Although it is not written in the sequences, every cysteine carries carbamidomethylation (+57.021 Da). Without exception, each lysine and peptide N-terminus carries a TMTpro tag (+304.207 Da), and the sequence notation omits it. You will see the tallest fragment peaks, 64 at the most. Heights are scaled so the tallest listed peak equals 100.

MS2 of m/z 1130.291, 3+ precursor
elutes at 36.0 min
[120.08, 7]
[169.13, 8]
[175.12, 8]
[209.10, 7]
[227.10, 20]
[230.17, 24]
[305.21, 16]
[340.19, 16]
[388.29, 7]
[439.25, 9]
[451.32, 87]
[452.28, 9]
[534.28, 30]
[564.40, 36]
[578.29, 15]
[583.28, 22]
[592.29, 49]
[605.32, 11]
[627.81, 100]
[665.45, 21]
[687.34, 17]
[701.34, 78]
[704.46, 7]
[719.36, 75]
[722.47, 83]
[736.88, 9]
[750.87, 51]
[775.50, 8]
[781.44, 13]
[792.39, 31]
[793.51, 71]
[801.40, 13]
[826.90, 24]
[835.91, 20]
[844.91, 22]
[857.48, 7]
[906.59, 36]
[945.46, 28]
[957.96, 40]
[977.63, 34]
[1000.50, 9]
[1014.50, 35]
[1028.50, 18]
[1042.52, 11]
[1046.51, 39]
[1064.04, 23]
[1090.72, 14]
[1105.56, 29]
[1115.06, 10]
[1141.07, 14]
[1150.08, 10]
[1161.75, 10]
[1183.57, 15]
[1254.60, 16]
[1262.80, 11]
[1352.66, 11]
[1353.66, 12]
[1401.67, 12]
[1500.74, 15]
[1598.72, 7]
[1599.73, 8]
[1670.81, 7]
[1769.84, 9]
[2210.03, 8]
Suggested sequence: NDANPETHAFVTSPEIVTALAIAGTLK, 0.99
Formula: C139[13C]14H248N34[15N]4O47
Monoisotopic mass: 3387.8535 Da
Bonds covered: 23 of 26
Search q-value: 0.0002
Taxon: Mus musculus
Measured neutral mass: 3387.851 Da
Order not shown by the fragments: N1-D2, P5-E6, P14-E15
Assignments:
b9²⁺ 627.81
y1 451.32
y4 722.47
b10²⁺ 701.34
b4 719.36
y5 793.51
b11²⁺ 750.87
b8²⁺ 592.29
b15²⁺ 957.96
b7 1046.51
y6 906.59
y2 564.40
b16²⁺ 1014.50
y7 977.63
b12-H2O²⁺ 792.39
b2 534.28
b18-H2O²⁺ 1105.56
b6 945.46
b17²⁺ 1064.04
b13²⁺ 844.91
b8-H2O²⁺ 583.28
y3 665.45
b13-H2O²⁺ 835.91
internal-PE 227.10
b7-H2O 1028.50
whole tag 305.21
internal-PEI 340.19
b9 1254.60
b8 1183.57
b11 1500.74
y8 1090.72
b19-H2O²⁺ 1141.07
b12²⁺ 801.40
b10 1401.67
y10 1262.80
b3 605.32
b19²⁺ 1150.08
y9 1161.75
internal-PEIV 439.25
y5-H2O 775.50
y4-H2O 704.46
internal-HA 209.10
b13-H2O 1670.81
imm. F 120.08
Further peaks fit a co-eluting peptide: FTLDCTHPVEDGIMDAANFEQFLQER (3+, m/z 1129.87): y1 175.12, b4 781.44, b6 1042.52, y11 1352.66, y13 1598.72

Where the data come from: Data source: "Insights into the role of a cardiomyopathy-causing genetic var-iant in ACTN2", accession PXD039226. The sample was sourced from Mus musculus. E15.5 ventricular samples prepared and TMTpro 16-plex labelled with the EasyPep mini MS sample prep kit; LC-MS/MS on a Q Exactive HF; Proteome Discoverer 2.2 search against UniProt at 5% FDR. Sample details: strain: C57BL/6J; material: embryonic heart ventricle; time: embryonic day 15.5; multiplexed genotypes: wild type and homozygous Actn2 p.Met228Thr (6 each). Proteins were digested with trypsin. Analysis was carried out on Q Exactive HF.